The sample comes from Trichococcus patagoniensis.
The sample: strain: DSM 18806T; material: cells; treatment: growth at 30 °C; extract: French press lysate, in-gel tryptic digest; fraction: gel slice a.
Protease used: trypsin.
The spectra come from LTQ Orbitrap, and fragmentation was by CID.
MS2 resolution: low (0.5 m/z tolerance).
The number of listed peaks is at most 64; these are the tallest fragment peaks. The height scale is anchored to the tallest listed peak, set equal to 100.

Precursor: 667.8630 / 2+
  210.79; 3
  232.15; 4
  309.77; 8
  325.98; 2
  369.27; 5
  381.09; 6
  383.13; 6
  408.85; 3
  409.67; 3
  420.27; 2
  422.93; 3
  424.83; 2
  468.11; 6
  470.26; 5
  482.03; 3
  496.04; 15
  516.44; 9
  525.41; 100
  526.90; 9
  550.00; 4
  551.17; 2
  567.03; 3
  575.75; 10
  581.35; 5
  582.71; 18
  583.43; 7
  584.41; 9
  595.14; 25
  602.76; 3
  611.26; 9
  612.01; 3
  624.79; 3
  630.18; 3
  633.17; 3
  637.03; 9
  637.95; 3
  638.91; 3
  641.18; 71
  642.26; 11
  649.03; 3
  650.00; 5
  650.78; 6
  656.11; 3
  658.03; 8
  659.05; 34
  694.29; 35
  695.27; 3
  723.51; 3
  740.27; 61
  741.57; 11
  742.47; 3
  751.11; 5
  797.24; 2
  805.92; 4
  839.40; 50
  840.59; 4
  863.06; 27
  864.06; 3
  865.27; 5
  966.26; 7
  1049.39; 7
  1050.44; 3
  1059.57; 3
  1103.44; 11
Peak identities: 525.41 [y10^2+] | 641.18 [y6] | 740.27 [y7] | 839.40 [y8] | 694.29 [b7] | 659.05 [parent-H2O^2+] | 595.14 [b6] | 582.71 [y11^2+] | 496.04 [b5] | 642.26 [y6 13C] | 1103.44 [b11] | 611.26 [y12^2+] | 516.44 [y10-H2O^2+] | 584.41 [y5] | 1049.39 [y10] | 966.26 [b10] | 468.11 [a5] | 383.13 [b4] | 865.27 [b9] | 470.26 [y4] | 369.27 [y3] | 232.15 [y2] | 840.59 [y8 13C] | 1050.44 [y10 13C] | 695.27 [b7 13C]
Best hit: IGDPIVVGNTHGR
ID confidence: 99%
Chemical formula: C57H95N19O18; Theoretical neutral mass: 1333.7102 Da; Mass error: +0.9 ppm; Backbone bonds with an ion: 11 of 12; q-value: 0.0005